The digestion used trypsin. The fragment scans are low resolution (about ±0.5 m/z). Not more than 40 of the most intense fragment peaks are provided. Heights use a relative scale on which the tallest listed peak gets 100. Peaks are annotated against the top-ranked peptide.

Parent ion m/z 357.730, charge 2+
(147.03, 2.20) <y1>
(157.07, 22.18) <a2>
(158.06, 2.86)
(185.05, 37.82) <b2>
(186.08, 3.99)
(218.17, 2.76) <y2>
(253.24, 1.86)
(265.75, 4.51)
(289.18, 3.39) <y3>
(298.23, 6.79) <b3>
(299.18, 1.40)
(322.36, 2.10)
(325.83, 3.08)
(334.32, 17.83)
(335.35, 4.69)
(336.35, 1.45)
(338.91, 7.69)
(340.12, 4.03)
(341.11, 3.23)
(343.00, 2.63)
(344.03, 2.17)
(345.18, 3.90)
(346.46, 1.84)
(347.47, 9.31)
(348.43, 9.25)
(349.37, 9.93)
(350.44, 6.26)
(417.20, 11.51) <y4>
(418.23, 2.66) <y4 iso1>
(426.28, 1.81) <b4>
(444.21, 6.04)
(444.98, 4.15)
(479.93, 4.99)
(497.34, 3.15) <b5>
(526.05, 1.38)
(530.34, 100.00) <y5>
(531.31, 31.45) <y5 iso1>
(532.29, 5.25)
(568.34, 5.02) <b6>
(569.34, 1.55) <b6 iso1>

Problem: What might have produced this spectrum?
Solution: ALIQAAK - very strong, 99%

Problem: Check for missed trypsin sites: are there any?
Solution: None were missed.

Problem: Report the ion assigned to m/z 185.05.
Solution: The peak at m/z 185.05 is b2: the first 2 residues (AL), charge 1+.